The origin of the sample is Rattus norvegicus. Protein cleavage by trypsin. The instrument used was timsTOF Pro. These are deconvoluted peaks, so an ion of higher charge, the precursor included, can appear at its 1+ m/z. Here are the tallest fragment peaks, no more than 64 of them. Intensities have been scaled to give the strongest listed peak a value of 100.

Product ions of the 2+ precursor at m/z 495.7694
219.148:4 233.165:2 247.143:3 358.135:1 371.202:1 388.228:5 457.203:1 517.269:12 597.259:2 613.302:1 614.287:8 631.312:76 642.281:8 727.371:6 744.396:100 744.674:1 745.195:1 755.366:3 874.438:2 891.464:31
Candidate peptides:
* VFINENVR (very strong)
Mods: none
Elemental formula: C44H71N13O13
Explained intensity: 93%
Backbone bonds with an ion: 5 of 7
Protein's organism: Staphylococcus aureus
Cleavage: one end was not made by the enzyme
Residues the ladder does not order: N6-R8
Peaks accounted for: 388.228: y(3), 517.269: y(4), 631.312: y(5), 744.396: y(6), 891.464: y(7), 247.143: b(2), 371.202: y(3)-17, 613.302: y(5)-18, 614.287: y(5)-17, 727.371: y(6)-17, 874.438: y(7)-17, 219.148: a(2), 358.135: int NEN, 457.203: int NENV